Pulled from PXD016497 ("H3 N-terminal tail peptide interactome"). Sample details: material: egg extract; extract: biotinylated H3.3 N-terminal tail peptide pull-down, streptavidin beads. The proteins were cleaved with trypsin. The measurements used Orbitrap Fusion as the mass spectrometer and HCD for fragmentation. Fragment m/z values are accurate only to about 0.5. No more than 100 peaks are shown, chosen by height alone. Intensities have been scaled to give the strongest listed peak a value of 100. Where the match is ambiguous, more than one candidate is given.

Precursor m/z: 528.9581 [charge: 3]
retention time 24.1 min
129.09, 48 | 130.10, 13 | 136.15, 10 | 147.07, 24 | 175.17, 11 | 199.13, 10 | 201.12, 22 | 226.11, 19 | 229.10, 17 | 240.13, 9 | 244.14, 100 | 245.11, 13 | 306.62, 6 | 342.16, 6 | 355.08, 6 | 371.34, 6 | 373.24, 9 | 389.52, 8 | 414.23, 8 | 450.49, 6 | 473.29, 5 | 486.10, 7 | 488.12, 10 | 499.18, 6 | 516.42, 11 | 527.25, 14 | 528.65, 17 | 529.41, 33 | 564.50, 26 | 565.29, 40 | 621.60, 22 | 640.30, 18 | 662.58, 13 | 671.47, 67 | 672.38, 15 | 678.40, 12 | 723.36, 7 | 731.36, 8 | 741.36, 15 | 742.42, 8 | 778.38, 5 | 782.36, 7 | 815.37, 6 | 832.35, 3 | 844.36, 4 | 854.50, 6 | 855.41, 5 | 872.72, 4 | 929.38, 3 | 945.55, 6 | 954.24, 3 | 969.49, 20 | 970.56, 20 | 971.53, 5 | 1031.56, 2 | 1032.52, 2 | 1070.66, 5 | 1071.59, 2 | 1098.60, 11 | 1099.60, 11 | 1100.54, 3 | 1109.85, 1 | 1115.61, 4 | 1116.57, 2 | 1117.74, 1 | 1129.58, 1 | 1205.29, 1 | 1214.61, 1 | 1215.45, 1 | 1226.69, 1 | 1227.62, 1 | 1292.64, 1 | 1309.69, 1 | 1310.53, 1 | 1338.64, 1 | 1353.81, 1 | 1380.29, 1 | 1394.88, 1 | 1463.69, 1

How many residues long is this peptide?
The peptide has 14 residues.

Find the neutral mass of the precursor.
1583.852 Da. Working: subtract the proton mass 1.00728 from the m/z, then multiply by 3.

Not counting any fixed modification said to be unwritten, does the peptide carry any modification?
None.

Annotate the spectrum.
  147.07 y1
  244.14 y2
  731.36 y6
  844.36 y7
  945.55 y8
  473.29 y8²⁺
  414.23 b4
  640.30 b6
  741.36 b7
  371.34 b7²⁺
  854.50 b8
  969.49 b9
  1098.60 b10
  1226.69 b11
  671.47 b12²⁺
  129.09 y1-H2O
  226.11 y2-H2O
  342.16 y3-NH3
  723.36 b7-H2O
  662.58 b12-H2O²⁺
  742.42 b7 iso1

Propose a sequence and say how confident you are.
AARDLLTLDEKDPK (99%)

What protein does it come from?
Small ribosomal subunit protein uS4 (rps9, Q7ZYU4), residues 56 to 69 (shared; other genes: 1).

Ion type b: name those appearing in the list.
b4, b6, b7, b8, b9, b10, b11 and b12.